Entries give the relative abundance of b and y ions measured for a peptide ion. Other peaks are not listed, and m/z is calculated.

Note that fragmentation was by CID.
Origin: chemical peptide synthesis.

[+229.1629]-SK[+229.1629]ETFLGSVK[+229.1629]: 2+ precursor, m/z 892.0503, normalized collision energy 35
317.202 3 b1+
376.276 100 y1+
440.279 3 y6++
475.344 39 y2+
526.313 10 b5++
562.376 40 y3+
582.855 8 b6++
611.366 7 b7++
619.398 88 y4+
654.882 21 b8++
674.460 27 b2+
704.416 3 b9++
732.482 50 y5+
733.953 34 y9++
803.503 81 b3+
879.550 38 y6+
904.550 22 b4+
980.598 73 y7+
1051.619 63 b5+
1109.640 39 y8+
1164.703 89 b6+
1221.724 37 b7+
1308.756 47 b8+
1407.825 65 b9+
1466.898 7 y9+

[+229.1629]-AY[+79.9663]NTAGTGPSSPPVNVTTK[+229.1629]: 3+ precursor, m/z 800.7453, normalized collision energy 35
301.207 1 b1+
376.276 10 y1+
477.323 9 y2+
542.832 100 y8++
578.371 38 y3+
586.348 14 y9++
629.864 1 y10++
658.280 4 b3+
677.440 13 y4+
678.390 34 y11++
706.901 31 y12++
757.425 10 y13++
759.328 5 b4+
785.936 17 y14++
791.482 21 y5+
830.365 17 b5+
887.386 8 b6+
890.551 3 y6+
928.999 1 y17++
987.604 13 y7+
988.434 17 b7+
1045.455 17 b8+
1084.656 74 y8+
1171.688 6 y9+
1229.540 3 b10+
1258.720 1 y10+
1316.572 14 b11+
1355.773 2 y11+

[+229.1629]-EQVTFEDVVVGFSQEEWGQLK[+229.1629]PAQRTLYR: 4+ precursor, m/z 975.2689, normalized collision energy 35
335.526 1 y8+++
359.213 2 b1+
487.271 5 b2+
502.785 3 y8++
534.993 2 y11+++
554.000 1 y12+++
586.340 13 b3+
616.026 8 y13+++
659.041 8 y14+++
681.414 2 y9++
687.387 16 b4+
702.055 1 y15+++
708.415 1 y5+
737.956 1 y10++
773.752 6 y17+++
801.986 2 y11++
822.775 11 y18+++
830.496 7 y12++
834.456 10 b5+
836.474 3 y6+
841.782 17 y19+++
874.805 25 y20+++
907.827 15 y21+++
923.536 10 y13++
940.850 19 y22+++
963.498 9 b6+
979.192 3 y23+++
988.057 8 y14++
1022.207 3 y24+++
1052.579 9 y15++
1071.229 3 y25+++
1078.525 38 b7+
1104.912 6 y26+++
1116.254 2 b25+++
1116.608 12 y16++
1137.935 2 y27+++
1149.937 3 b26+++
1160.124 29 y17++
1177.594 19 b8+
1180.621 3 y28+++
1187.631 2 b27+++
1233.658 27 y18++
1241.986 12 b28+++
1262.169 100 y19++
1276.662 13 b9+
1311.703 57 y20++
1361.237 11 y21++
1361.822 20 y9+
1375.731 5 b10+
1410.771 5 y22++
1432.752 2 b11+
1447.752 2 b21++
1468.285 6 y23++
1579.821 1 b12+

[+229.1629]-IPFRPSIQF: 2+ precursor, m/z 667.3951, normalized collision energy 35
343.254 29 b1+
372.242 1 b4++
464.284 1 b6++
520.826 2 b7++
584.856 17 b8++
587.375 2 b3+
591.314 4 y5+
743.477 4 b4+
894.483 1 y7+
991.536 100 y8+
1040.645 2 b7+

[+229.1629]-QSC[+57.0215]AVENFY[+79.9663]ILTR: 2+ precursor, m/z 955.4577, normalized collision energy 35
276.167 3 y2+
358.229 36 b1+
389.251 14 y3+
445.261 23 b2+
446.720 4 y6++
502.335 13 y4+
503.742 7 y7++
605.291 36 b3+
617.797 4 y9++
653.316 7 y10++
676.329 57 b4+
733.331 2 y11++
745.364 26 y5+
775.397 94 b5+
776.847 23 y12++
892.433 54 y6+
904.440 100 b6+
1006.476 83 y7+
1018.482 41 b7+
1135.518 34 y8+
1165.551 36 b8+
1234.587 37 y9+
1305.624 34 y10+
1408.581 21 b9+
1465.655 10 y11+
1521.665 22 b10+
1552.687 45 y12+
1634.749 14 b11+
1735.796 16 b12+

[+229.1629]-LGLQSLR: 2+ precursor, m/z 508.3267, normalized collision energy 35
175.119 58 y1+
288.203 11 y2+
343.254 46 b1+
375.235 8 y3+
400.276 24 b2+
503.294 12 y4+
513.360 27 b3+
616.378 12 y5+
641.418 74 b4+
673.399 100 y6+
728.450 93 b5+
841.534 84 b6+

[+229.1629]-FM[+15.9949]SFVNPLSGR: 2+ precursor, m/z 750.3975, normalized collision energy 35
232.140 4 y2+
319.172 8 y3+
377.239 66 b1+
432.257 5 y4+
445.248 2 y8++
524.274 21 b2+
529.309 65 y5+
611.306 13 b3+
643.352 82 y6+
758.374 20 b4+
857.443 43 b5+
889.489 33 y8+
971.486 100 b6+
976.521 54 y9+
1068.539 12 b7+
1123.556 44 y10+
1181.623 21 b8+
1268.655 12 b9+
1325.676 12 b10+

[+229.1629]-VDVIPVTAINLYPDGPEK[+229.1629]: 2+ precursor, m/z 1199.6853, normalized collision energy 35
376.276 6 y1+
444.266 34 b2+
543.334 29 b3+
602.371 5 y3+
656.418 62 b4+
659.393 100 y4+
753.471 3 b5+
774.419 3 y5+
852.539 9 b6+
871.472 69 y6+
871.980 16 y14++
953.587 6 b7+
1024.624 8 b8+
1034.536 24 y7+
1035.570 7 y17++
1137.708 18 b9+
1147.620 6 y8+
1251.751 9 b10+
1261.663 15 y9+
1364.835 23 b11+
1374.747 6 y10+
1445.784 7 y11+
1527.898 48 b12+
1546.831 9 y12+
1645.900 2 y13+
1739.978 52 b14+
1742.953 68 y14+
1797.000 2 b15+
1856.037 8 y15+
1955.105 6 y16+

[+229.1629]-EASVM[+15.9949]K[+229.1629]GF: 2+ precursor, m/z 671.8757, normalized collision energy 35
359.213 100 b1+
430.250 62 b2+
457.254 2 y6++
492.773 1 y7++
517.282 60 b3+
560.825 94 b6++
580.366 47 y3+
589.336 70 b7++
616.350 64 b4+
727.401 34 y4+
763.386 31 b5+
826.469 17 y5+
913.501 45 y6+
984.539 69 y7+
1120.644 30 b6+

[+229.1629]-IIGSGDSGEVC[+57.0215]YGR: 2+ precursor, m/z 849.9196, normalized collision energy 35
343.254 32 b1+
395.204 3 y3+
456.338 21 b2+
513.360 7 b3+
555.234 6 y4+
600.392 8 b4+
654.303 27 y5+
657.413 4 b5+
678.796 2 y13++
772.440 85 b6+
783.345 2 y6+
840.367 5 y7+
859.472 4 b7+
916.494 5 b8+
927.399 100 y8+
1042.426 4 y9+
1045.536 28 b9+
1099.447 9 y10+
1144.605 13 b10+
1186.479 10 y11+
1243.501 42 y12+
1304.635 7 b11+
1356.585 43 y13+
1467.699 2 b12+
1524.720 4 b13+

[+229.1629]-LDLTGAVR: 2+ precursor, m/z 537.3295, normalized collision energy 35
175.119 14 y1+
274.187 1 y2+
343.254 11 b1+
345.224 1 y3+
402.246 7 y4+
458.281 91 b2+
503.294 8 y5+
571.365 8 b3+
616.378 100 y6+
672.413 11 b4+
729.434 20 b5+
731.405 28 y7+
800.472 63 b6+
899.540 34 b7+